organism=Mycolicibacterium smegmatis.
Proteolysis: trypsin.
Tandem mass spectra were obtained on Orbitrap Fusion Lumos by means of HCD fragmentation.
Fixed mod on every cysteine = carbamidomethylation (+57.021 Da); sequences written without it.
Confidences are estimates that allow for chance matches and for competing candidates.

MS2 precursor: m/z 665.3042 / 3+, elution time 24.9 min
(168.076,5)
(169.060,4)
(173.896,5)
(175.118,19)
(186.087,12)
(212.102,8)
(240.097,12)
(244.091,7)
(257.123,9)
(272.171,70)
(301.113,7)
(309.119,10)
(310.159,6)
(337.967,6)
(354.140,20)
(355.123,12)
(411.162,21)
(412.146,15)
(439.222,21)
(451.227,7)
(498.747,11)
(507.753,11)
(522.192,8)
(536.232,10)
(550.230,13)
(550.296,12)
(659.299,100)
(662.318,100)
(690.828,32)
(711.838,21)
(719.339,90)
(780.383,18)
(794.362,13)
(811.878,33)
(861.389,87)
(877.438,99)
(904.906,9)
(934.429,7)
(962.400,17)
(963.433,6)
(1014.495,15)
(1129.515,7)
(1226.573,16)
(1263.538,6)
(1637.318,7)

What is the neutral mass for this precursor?
Evaluating 3 × (m/z − 1.00728) gives 1992.891 Da.

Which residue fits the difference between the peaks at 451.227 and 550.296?
They sit 99.069 apart, and that matches valine (V) (residue mass 99.068).

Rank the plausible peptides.
QGADGQGGPPDHPTEVFER, confident

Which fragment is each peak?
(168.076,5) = b2-H2O
(169.060,4) = b2-NH3
(173.896,5) = none
(175.118,19) = y1
(186.087,12) = b2
(212.102,8) = internal GGP
(240.097,12) = b3-NH3
(244.091,7) = internal GAD
(257.123,9) = b3
(272.171,70) = none
(301.113,7) = internal DGQ
(309.119,10) = none
(310.159,6) = none
(337.967,6) = none
(354.140,20) = b4-H2O
(355.123,12) = b4-NH3
(411.162,21) = b5-H2O
(412.146,15) = b5-NH3
(439.222,21) = y7++
(451.227,7) = y3
(498.747,11) = y8-H2O++
(507.753,11) = y8++
(522.192,8) = none
(536.232,10) = none
(550.230,13) = b12-H2O++
(550.296,12) = y4
(659.299,100) = p-H2O+++
(662.318,100) = y11++
(690.828,32) = y12++
(711.838,21) = none
(719.339,90) = y13++
(780.383,18) = y6
(794.362,13) = none
(811.878,33) = y15++
(861.389,87) = none
(877.438,99) = y7
(904.906,9) = y17++
(934.429,7) = none
(962.400,17) = b11-H2O
(963.433,6) = none
(1014.495,15) = y8
(1129.515,7) = y9
(1226.573,16) = y10
(1263.538,6) = none
(1637.318,7) = none

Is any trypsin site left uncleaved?
Zero missed sites.

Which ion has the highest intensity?
The peak at m/z 659.299 comes from p-H2O+++, that is, the whole peptide after loss of water.

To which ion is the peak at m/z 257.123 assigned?
What appears at m/z 257.123 is b3, namely the first 3 residues (QGA), charge 1+.